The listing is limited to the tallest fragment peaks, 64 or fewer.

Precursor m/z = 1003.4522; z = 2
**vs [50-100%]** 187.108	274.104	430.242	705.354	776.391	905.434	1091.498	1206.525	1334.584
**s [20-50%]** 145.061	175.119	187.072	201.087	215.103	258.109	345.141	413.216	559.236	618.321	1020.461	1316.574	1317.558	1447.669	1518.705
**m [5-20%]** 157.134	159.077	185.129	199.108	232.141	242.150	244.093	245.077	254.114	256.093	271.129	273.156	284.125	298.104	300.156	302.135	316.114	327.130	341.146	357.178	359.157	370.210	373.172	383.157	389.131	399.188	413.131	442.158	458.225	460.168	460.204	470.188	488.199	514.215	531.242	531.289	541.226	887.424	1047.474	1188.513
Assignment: DVSGEALQDADEASSTPTGR (99%)
Formula: C79H128N24O37
Monoisotopic mass: 2004.8872 Da
Mass error: +1.3 ppm
Protein's organism: Drosophila melanogaster
Neutral mass: 2004.890 Da
Stretches of unproven order: D1-V2, P17-T18
Identified fragments: 145.061 = int SG | 157.134 = int AL-CO | 159.077 = int AS | 175.119 = y1 | 185.129 = int AL | 187.072 = int GE | 187.108 = a2 | 199.108 = int TP | 201.087 = int EA | 215.103 = b2 | 232.141 = y2 | 242.150 = int LQ | 244.093 = int QD | 245.077 = int DE | 256.093 = int SGE-H2O | 258.109 = int GEA | 274.104 = int SGE | 284.125 = b3-H2O | 298.104 = int ADE-H2O | 300.156 = int TPT | 302.135 = b3 | 316.114 = int ADE | 341.146 = b4-H2O | 345.141 = int SGEA | 357.178 = int LQD | 359.157 = b4 | 373.172 = int VSGE | 413.216 = y4-NH3 | 430.242 = y4 | 460.204 = a5 | 470.188 = b5-H2O | 488.199 = b5 | 531.242 = a6 | 531.289 = y5 | 541.226 = b6-H2O | 559.236 = b6 | 618.321 = y6 | 705.354 = y7 | 776.391 = y8 | 887.424 = y9-H2O | 905.434 = y9 | 1020.461 = y10 | 1091.498 = y11 | 1188.513 = y12-H2O | 1206.525 = y12 | 1316.574 = y13-H2O | 1317.558 = y13-NH3 | 1334.584 = y13 | 1447.669 = y14 | 1518.705 = y15

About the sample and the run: Sample species: Drosophila melanogaster. Experimental condition: extract: iPOND streptavidin pull-down of EdU-labelled nascent chromatin; multiplexed conditions: EdU pulse and thymidine chase replicates. For digestion, trypsin was used. Ion dissociation was performed by HCD.